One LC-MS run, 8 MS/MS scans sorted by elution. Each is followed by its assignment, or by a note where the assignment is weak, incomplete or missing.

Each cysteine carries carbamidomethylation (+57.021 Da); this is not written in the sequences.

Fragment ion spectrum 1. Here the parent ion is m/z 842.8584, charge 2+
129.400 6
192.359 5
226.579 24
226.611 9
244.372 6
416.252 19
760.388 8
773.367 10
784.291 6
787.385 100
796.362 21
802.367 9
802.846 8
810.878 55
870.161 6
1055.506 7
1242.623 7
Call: no confident match

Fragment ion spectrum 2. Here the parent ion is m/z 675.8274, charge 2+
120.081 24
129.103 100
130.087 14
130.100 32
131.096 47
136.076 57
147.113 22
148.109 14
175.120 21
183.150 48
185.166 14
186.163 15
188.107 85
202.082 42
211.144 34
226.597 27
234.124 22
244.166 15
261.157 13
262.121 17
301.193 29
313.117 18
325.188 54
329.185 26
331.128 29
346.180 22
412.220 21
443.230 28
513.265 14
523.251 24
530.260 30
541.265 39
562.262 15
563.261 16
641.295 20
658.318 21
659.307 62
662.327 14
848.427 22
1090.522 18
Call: not identified

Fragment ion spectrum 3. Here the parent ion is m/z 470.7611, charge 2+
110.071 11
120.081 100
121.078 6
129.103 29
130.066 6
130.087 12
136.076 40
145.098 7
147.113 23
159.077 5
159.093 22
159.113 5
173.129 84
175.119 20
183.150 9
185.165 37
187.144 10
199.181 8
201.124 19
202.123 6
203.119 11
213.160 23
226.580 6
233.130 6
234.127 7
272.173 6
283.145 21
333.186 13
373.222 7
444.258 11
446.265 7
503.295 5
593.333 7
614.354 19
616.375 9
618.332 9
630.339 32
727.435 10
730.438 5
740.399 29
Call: TVFFLGEK
Estimated confidence: likely
Assigned peaks: {"147.113": "y1", "446.265": "y4", "593.333": "y5", "740.399": "y6", "201.124": "b2", "129.103": "y1-H2O", "130.087": "y1-NH3", "173.129": "a2", "120.081": "imm. F"}

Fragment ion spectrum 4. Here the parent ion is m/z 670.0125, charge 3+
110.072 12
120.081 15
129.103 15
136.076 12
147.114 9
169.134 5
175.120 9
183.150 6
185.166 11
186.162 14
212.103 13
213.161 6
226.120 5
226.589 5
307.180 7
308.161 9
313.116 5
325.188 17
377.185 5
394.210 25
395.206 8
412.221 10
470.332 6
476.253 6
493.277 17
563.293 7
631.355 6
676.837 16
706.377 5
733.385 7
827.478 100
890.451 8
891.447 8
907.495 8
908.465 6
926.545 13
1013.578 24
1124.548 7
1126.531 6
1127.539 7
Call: EGGSIVLPQNEFNHPELK
Estimated confidence: likely
Assigned peaks: {"147.114": "y1", "1127.539": "y9", "676.837": "y11++", "733.385": "y12++", "1124.548": "b11", "129.103": "y1-H2O", "313.116": "b4-H2O", "110.072": "imm. H", "120.081": "imm. F"}

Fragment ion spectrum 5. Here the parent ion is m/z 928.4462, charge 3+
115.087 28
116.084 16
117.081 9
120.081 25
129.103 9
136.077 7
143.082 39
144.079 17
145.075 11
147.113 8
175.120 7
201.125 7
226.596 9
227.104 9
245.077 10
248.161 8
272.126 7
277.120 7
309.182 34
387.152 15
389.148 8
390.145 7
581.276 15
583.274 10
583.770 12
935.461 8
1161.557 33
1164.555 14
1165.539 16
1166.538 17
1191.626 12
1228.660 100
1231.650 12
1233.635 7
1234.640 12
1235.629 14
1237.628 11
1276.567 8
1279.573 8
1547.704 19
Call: no confident match

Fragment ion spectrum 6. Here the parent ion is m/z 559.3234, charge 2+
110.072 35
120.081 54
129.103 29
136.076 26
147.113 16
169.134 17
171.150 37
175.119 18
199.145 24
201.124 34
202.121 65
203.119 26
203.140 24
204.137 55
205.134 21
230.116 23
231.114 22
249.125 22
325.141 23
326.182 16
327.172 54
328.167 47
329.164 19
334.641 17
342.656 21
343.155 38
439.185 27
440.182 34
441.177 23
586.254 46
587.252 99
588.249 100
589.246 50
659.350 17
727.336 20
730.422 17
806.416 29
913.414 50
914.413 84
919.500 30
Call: VVIFDLQQR
Estimated confidence: likely
Assigned peaks: {"175.119": "y1", "659.350": "y5", "806.416": "y6", "919.500": "y7", "199.145": "b2", "171.150": "a2", "120.081": "imm. F"}

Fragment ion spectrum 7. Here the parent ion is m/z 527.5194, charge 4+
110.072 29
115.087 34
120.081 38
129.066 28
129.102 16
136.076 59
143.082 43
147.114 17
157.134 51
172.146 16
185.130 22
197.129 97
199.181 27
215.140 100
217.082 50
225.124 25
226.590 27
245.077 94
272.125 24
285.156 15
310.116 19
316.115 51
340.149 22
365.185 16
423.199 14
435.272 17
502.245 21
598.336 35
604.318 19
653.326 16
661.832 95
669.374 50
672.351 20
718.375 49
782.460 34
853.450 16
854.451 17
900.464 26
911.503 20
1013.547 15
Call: not identified
A peptide near this m/z would explain some peaks: AAELAYFLR (2+, m/z 527.29): b2 143.082, b3 272.125, y3 435.272, y4 598.336, y5 669.374, y6 782.460, y7 911.503

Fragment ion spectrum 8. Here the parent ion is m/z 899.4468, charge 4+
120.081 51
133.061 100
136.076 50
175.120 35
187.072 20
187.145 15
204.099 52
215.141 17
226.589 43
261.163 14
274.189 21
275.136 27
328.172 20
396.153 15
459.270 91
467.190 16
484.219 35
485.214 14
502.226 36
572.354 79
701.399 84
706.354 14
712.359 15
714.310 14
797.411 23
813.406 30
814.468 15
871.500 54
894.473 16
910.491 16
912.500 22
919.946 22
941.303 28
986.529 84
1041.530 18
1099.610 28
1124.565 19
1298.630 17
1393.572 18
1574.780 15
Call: [Gln->pyro-Glu]-QSQSAPLTVEEQIMTIYTGTNGYLDGLEIGQVR
Estimated confidence: probable
Monoisotopic mass: 3593.7559 Da; Bond coverage: 9 of 32
Assigned peaks: {"175.120": "y1", "274.189": "y2", "459.270": "y4", "572.354": "y5", "701.399": "y6", "814.468": "y7", "871.500": "y8", "986.529": "y9", "1099.610": "y10", "1574.780": "y15-NH3", "919.946": "y17-NH3++", "396.153": "b4-H2O", "467.190": "b5-H2O", "187.145": "int(LT-CO)", "215.141": "int(LT)", "136.076": "imm. Y"}

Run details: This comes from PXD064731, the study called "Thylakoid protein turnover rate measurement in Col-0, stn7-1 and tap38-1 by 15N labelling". The analysed material came from Arabidopsis thaliana. Protease used: trypsin. These are HCD spectra acquired on Orbitrap Exploris 240.